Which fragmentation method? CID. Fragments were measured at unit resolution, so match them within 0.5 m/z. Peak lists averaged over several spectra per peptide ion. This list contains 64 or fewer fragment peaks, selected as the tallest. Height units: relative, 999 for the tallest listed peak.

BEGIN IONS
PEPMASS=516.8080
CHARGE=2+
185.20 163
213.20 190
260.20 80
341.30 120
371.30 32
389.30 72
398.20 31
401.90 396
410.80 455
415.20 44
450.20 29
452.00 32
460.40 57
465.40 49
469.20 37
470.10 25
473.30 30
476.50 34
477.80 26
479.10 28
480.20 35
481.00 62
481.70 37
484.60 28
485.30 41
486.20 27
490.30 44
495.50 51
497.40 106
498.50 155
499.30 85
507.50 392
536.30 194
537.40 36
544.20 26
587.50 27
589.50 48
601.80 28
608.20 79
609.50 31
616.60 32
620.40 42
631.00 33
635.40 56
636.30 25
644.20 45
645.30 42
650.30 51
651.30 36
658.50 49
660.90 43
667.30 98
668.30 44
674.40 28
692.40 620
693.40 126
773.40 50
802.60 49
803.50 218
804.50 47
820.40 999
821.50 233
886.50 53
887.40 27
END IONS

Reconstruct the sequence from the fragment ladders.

With m/z 516.8080 and charge 2+, the precursor has a neutral mass of 1031.601 Da.

y series from the C-terminal end, starting value H2O + H+ (19.018):
y2 260.20: +241.18 = perhaps K/Q + L/I (order unknown)
y3 389.30: +129.10 = E
y4 536.30: +147.00 = F
y5 635.40: +99.10 = V
y6 692.40: +57.00 = G
y7 820.40: +128.00 = K/Q
Subtracting the last y ion from MH+: 212.21 = perhaps D + P, or L/I + V (order unknown)

b ladder (N-terminus first), start = proton (1.007):
b2 213.20: +212.19 = perhaps D + P, or L/I + V (order unknown)
b3 341.30: +128.10 = K/Q
b4 398.20: +56.90 = G
b5 497.40: +99.20 = V
b7 773.40: +276.00 = perhaps E + F, or E + M(+15.99), or L/I + Y (order unknown)
b8 886.50: +113.10 = L/I
Gap between the last b ion and the whole peptide (MH+, less water): 128.10 = K/Q

From these steps alone: [212.19 Da](K/Q)GVFEL(K/Q). L is written for L/I.

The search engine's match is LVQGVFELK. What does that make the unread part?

- LV: calculated 212.152, observed 212.19
Whole peptide: calculated 1031.602 Da, measured 1031.601.

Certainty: almost certain, 99%
Peaks accounted for:
ion	m/z
y7	820.40
y6	692.40
y7(2+)	410.80
y7-H2O(2+)	401.90
precursor-H2O(2+)	507.50
y7 isotope	821.50
y7-NH3	803.50
y4	536.30
b2	213.20
a2	185.20
y6 isotope	693.40
b3	341.30
b5	497.40
y2	260.20
y3	389.30
y5	635.40
b8	886.50
b7	773.40
y7-NH3 isotope	804.50
y4 isotope	537.40
b5-NH3	480.20
y3-H2O	371.30
b4	398.20
y6-H2O	674.40
b8 isotope	887.40
y5 isotope	636.30